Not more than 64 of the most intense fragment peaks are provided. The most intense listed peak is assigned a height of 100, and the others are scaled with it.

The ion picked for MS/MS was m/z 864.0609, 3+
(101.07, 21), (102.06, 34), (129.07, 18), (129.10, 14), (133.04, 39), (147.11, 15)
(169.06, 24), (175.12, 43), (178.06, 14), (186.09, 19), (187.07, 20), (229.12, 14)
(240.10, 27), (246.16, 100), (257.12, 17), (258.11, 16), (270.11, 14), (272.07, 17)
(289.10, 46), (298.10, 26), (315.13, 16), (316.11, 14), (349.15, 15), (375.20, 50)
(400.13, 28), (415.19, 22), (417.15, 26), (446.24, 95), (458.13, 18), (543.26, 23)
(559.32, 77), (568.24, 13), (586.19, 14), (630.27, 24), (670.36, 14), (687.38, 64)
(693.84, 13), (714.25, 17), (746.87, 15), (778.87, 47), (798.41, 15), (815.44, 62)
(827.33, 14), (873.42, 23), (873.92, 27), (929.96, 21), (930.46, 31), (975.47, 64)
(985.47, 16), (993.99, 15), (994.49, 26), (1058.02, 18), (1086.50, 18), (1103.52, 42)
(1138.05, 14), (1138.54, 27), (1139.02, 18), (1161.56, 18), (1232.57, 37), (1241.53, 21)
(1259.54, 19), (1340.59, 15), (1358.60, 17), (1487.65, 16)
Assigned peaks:
ion	m/z
y1	175.12
y2	246.16
y3	375.20
y4	446.24
y5	559.32
y6	687.38
y7	815.44
y8	975.47
y9	1103.52
y10	1232.57
y14(2+)	873.42
y15(2+)	929.96
y16(2+)	993.99
y17(2+)	1058.02
b2	187.07
b3	316.11
b10	1259.54
b10(2+)	630.27
b11	1358.60
b12	1487.65
y6-17	670.36
y7-17	798.41
y9-17	1086.50
y9-18(2+)	543.26
y16-17(2+)	985.47
b2-18	169.06
b3-18	298.10
b4-18	458.13
b5-18	586.19
b6-18	714.25
b7-18	827.33
b10-18	1241.53
b11-18	1340.59
a1	102.06
internal EV	229.12
internal EQ-18	240.10
internal QQ	257.12
internal EQ	258.11
internal C(cam)Q	289.10
internal REE	415.19
internal C(cam)QQ	417.15
immonium Q	101.07
immonium C(cam)	133.04
y14(2+) iso1	873.92
y15(2+) iso1	930.46
y16(2+) iso1	994.49
Best hit: EGEC(cam)QQLREEVEQC(cam)QQLAEAR
Reliability: very strong
Competing matches: nothing close
Formula: C102H168N34O41S2
Calculated mass: 2589.1548 Da
Mass error: +2.4 ppm
Bonds covered: 17 of 20
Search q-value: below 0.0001
Source protein: FYVE and coiled-coil domain-containing protein 1 (FYCO1, Q9BQS8)
Residues: 706-726
Observed mass: 2589.161 Da
Order not shown by the fragments: E1-G2, R8-E10

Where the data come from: Species in the dataset: Homo sapiens and Mus musculus. Sample conditions: material: pancreatic islets. The peptides result from digestion with trypsin. The spectra come from Q Exactive, and fragmentation was by HCD.